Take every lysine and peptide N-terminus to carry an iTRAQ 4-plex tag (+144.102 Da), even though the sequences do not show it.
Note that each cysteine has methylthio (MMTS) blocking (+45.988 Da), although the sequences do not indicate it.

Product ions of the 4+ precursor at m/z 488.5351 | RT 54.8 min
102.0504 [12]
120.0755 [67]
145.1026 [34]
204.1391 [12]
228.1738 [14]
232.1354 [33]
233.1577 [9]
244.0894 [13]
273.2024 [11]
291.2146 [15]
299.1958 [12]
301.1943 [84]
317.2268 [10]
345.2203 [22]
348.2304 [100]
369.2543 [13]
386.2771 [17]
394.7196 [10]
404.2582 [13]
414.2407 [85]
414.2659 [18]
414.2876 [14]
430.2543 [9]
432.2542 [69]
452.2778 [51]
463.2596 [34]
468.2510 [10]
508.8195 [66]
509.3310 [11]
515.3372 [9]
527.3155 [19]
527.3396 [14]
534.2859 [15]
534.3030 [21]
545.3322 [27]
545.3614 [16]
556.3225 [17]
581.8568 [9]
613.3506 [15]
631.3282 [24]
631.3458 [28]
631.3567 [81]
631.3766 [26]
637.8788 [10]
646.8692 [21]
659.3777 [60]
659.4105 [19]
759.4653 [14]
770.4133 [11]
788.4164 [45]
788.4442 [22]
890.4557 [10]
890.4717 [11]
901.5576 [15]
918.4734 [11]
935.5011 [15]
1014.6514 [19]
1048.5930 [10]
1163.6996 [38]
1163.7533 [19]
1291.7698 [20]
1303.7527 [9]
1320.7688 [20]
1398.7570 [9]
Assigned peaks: 291.2146 y1 +K, 348.2304 y2 +G, 463.2596 y3 +D, 232.1354 y3^2, 534.3030 y4 +A, 631.3567 y5 +P, 452.2778 y6^2 +K, 508.8195 y7^2 +L, 1163.6996 y8 +F, 646.8692 y9^2 +E, 345.2203 b2 +SL, 432.2542 b3 +S, 545.3322 b4 +I, 659.3777 b5 +N, 788.4164 b6 +E, 935.5011 b7 +F, 1048.5930 b8 +L, 1320.7688 b9 +K, 273.2024 y1-H2O, 613.3506 y5-H2O, 637.8788 y9-H2O^2, 414.2407 b3-H2O, 527.3396 b4-H2O, 770.4133 b6-H2O, 918.4734 b7-NH3, 1303.7527 b9-NH3, 317.2268 a2, 404.2582 a3, 244.0894 int(NE), 556.3225 int(KPAD)
Candidate peptides:
#1 SLSINEFLKPADGK [high]
Mods: only the fixed ones; Chemical formula: C80[13C]9H147N20[15N]3O25; Matched intensity: 59%; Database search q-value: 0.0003; Observed mass: 1950.111 Da

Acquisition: Derived from Arabidopsis thaliana. Recorded for this sample: material: root; fraction: SCX fraction 48. Protein digestion was performed with trypsin. Instrument = TripleTOF 5600.